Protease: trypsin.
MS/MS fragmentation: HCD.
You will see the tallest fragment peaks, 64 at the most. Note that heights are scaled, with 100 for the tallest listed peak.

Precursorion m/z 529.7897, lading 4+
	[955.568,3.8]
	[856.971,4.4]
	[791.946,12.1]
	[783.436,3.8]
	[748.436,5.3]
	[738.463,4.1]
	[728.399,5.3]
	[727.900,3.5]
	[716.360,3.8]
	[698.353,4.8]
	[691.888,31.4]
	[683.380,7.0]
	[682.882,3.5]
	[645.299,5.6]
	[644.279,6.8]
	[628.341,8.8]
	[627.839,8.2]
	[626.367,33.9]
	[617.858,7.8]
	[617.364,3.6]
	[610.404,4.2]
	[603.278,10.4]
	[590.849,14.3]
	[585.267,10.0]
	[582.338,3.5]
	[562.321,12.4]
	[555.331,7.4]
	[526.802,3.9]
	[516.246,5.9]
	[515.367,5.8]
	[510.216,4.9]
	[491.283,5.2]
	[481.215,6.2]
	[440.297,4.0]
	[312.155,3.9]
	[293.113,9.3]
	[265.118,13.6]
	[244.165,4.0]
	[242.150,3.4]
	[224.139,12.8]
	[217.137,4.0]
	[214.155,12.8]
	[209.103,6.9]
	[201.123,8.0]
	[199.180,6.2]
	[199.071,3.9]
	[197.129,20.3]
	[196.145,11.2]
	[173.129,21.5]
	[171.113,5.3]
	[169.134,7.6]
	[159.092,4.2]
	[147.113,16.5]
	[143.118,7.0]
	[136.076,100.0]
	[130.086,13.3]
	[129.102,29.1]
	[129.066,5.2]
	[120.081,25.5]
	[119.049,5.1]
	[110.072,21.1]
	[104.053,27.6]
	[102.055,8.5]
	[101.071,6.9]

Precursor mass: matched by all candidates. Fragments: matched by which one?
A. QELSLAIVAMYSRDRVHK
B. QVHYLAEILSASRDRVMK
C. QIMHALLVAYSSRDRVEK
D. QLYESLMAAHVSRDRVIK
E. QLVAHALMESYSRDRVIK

Selected: D, QLYESLMAAHVSRDRVIK.

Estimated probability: 0.99
Interpreted peaks:
147.113	y1
515.367	y4
555.331	y9^2
590.849	y10^2
626.367	y11^2
691.888	y12^2
748.436	y13^2
791.946	y14^2
242.150	b2
129.102	y1-18
130.086	y1-17
955.568	y8-17
582.338	y10-17^2
617.364	y11-18^2
617.858	y11-17^2
682.882	y12-18^2
683.380	y12-17^2
783.436	y14-17^2
224.139	b2-18
516.246	b4-18
603.278	b5-18
716.360	b6-18
101.071	a1
214.155	a2
173.129	internal SL-28
201.123	internal SL
209.103	internal AH
265.118	internal YE-28
293.113	internal YE
102.055	imm E
104.053	imm M
110.072	imm H
136.076	imm Y